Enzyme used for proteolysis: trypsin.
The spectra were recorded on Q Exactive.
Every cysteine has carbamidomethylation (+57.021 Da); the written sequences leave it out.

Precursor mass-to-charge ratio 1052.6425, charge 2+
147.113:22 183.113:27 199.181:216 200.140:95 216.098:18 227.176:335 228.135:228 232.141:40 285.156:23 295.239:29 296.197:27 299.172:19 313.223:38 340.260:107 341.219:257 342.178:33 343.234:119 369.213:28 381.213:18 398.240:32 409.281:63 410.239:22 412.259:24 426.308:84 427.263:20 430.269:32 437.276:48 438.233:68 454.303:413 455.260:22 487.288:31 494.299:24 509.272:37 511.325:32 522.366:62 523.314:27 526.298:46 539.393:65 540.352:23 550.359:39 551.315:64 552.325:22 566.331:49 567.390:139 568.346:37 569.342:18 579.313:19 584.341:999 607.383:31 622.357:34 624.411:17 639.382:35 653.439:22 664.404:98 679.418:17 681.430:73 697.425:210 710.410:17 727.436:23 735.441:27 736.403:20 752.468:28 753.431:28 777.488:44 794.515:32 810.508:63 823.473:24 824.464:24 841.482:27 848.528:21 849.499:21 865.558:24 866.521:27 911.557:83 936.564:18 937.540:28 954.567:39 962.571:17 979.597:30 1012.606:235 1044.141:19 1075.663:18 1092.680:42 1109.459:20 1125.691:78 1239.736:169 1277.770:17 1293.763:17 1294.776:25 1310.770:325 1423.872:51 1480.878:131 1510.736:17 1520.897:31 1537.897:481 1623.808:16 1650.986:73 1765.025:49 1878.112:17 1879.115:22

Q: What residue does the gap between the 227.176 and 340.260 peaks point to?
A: Measured gap 113.084 versus residue mass 113.084: a match to leucine or isoleucine (L/I).

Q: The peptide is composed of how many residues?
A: 21 residues long.

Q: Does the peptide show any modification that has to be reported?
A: None.

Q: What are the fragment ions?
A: y1 +K 147.113 | y3 +PV 343.234 | y4 +S 430.269 | y5 +G 487.288 | y6 +P 584.341 | y7 +L 697.425 | y8 +L 810.508 | y9 +T 911.557 | y10 +T 1012.606 | y11 +I 1125.691 | y12 +N 1239.736 | y13 +A 1310.770 | y15 +GI 1480.878 | y16 +G 1537.897 | y17 +I 1650.986 | y18 +N 1765.025 | y19 +L 1878.112 | b2 +II 227.176 | b3 +L 340.260 | b4 +N 454.303 | b5 +I 567.390 | b6 +G 624.411 | b7 +G 681.430 | b8 +I 794.515 | b9 +A 865.558 | b10 +N 979.597 | b11 +I 1092.680 | b13 +TT 1294.776 | y4-H2O 412.259 | y6-H2O 566.331 | y7-H2O 679.418 | b4-NH3 437.276 | b5-NH3 550.359 | b6-NH3 607.383 | b7-NH3 664.404 | b8-NH3 777.488 | b9-NH3 848.528 | b10-NH3 962.571 | b11-NH3 1075.663 | a2 199.181 | a4 426.308 | a5 539.393 | a7 653.439 | internal LN-CO 200.140 | internal LN 228.135 | internal NIG 285.156 | internal IAN 299.172 | internal ILN 341.219 | internal NIGG 342.178 | internal LNIG 398.240 | internal PGSPV 438.233 | y19 M+1 1879.115

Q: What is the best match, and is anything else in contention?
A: IILNIGGIANITTLLPGSPVK (0.99)

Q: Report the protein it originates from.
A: Anhydro-N-acetylmuramic acid kinase (anmK, Q7N3W4), residues 166 to 186.